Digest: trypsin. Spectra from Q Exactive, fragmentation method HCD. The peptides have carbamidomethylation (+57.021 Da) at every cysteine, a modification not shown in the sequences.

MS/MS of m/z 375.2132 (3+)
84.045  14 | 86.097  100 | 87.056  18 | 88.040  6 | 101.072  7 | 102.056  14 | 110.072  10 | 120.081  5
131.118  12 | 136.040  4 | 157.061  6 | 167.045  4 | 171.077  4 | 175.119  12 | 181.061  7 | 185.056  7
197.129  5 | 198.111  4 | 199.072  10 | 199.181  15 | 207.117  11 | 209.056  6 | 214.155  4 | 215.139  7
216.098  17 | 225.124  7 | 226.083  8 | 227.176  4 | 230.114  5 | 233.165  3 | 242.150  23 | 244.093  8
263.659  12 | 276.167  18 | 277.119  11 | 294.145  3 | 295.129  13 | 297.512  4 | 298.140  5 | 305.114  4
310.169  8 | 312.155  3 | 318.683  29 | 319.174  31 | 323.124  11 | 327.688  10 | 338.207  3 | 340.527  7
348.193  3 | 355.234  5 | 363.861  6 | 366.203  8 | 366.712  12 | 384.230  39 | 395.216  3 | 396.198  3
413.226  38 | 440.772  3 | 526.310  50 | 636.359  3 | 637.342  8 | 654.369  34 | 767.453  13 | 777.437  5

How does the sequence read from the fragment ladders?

The precursor has m/z 375.2132 and charge 3+, which gives a neutral mass of 1122.618 Da.

y ions: C-terminus first, starting mass water plus a proton (19.018):
y1 175.119: +156.101 = R
y2 276.167: +101.048 = T
y3 413.226: +137.059 = H
y4 526.310: +113.084 = L/I
y5 654.369: +128.059 = Q
y6 767.453: +113.084 = L/I
Intact peptide (MH+) less the final y ion: 356.17 = a stretch that the mass alone does not identify

From these steps alone: {356.17}LQLHTR. Mass does not tell L from I, so L stands for either.

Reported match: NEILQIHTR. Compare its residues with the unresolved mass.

Gap 356.17 -> NEI (356.170)
Total: 1122.615 Da calculated, 1122.618 Da from the precursor.

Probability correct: 99%
Fragment assignments: 175.119 -> y1; 276.167 -> y2; 413.226 -> y3; 207.117 -> y3²⁺; 526.310 -> y4; 263.659 -> y4²⁺; 654.369 -> y5; 327.688 -> y5²⁺; 767.453 -> y6; 384.230 -> y6²⁺; 440.772 -> y7²⁺; 244.093 -> b2; 395.216 -> y3-H2O; 396.198 -> y3-NH3; 198.111 -> y3-H2O²⁺; 636.359 -> y5-H2O; 637.342 -> y5-NH3; 318.683 -> y5-H2O²⁺; 319.174 -> y5-NH3²⁺; 226.083 -> b2-H2O; 87.056 -> a1; 216.098 -> a2; 199.181 -> int(IL-CO); 214.155 -> int(LQ-CO); 227.176 -> int(IL); 242.150 -> int(LQ); 355.234 -> int(ILQ); 84.045 -> imm E-H2O; 86.097 -> imm L/I; 101.072 -> imm Q; 102.056 -> imm E; 110.072 -> imm H